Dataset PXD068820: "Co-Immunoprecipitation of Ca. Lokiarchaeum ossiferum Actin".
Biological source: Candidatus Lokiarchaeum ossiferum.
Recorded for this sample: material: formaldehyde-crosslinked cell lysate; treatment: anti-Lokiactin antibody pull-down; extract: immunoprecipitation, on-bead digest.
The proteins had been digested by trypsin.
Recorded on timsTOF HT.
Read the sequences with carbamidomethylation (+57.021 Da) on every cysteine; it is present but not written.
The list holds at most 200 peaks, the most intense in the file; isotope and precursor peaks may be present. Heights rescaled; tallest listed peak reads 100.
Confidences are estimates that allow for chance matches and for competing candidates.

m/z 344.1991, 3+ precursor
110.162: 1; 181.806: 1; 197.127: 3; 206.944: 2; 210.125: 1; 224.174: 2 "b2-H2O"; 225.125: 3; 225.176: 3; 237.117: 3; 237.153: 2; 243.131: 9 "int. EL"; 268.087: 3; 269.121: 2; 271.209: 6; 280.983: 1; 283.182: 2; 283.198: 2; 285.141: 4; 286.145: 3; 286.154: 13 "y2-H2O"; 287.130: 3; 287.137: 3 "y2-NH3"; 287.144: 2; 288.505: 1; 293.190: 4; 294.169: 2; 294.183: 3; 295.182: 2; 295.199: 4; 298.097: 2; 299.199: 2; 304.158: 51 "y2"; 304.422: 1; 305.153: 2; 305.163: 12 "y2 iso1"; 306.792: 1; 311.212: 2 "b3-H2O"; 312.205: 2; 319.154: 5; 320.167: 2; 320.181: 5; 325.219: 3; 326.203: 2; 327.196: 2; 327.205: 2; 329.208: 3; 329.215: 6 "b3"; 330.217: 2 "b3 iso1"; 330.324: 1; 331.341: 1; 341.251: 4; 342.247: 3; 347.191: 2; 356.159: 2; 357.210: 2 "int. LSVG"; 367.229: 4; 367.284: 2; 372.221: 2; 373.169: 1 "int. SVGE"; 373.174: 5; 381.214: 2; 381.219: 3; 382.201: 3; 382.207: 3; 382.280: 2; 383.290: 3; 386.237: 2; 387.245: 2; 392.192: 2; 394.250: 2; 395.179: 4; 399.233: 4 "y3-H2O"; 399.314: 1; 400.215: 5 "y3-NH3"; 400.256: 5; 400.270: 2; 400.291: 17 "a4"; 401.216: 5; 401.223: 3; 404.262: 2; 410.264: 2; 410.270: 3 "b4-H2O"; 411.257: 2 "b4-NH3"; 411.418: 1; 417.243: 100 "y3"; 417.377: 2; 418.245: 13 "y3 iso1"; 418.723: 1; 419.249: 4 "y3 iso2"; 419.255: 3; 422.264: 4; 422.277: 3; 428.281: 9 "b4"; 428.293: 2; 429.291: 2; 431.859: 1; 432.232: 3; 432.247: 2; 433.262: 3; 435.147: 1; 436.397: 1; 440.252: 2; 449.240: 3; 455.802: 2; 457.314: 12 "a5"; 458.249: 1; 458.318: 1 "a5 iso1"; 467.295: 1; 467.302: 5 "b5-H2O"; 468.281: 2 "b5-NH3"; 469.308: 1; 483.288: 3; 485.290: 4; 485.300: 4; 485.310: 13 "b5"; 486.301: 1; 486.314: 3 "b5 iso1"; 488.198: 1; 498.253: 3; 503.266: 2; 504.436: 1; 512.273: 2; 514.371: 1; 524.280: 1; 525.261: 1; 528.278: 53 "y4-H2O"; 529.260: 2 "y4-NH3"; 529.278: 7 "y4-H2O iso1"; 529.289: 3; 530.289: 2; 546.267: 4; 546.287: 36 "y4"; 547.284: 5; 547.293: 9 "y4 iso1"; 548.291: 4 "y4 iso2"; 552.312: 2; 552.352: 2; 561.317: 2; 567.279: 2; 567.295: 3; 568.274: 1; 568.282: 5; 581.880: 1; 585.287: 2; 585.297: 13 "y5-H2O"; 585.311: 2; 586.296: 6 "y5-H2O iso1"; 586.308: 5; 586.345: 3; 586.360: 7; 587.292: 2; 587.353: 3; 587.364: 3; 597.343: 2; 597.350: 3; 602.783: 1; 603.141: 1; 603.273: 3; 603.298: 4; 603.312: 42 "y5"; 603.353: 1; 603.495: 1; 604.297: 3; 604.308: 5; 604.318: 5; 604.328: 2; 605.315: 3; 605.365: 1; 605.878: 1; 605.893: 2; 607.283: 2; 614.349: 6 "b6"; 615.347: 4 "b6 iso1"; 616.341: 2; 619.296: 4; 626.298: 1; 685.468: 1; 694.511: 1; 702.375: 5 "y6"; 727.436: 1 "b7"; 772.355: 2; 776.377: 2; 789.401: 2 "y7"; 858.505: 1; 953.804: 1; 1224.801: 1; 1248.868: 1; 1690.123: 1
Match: KLSVGELER (98%)
Modified residues: none
Mass error: -6.2 ppm
From protein: Glutamate dehydrogenase (NEF87_004432, A0ABY6HZ48)
Position in protein: 115-123
Protein's organism: Candidatus Lokiarchaeum
Precursor neutral mass: 1029.575 Da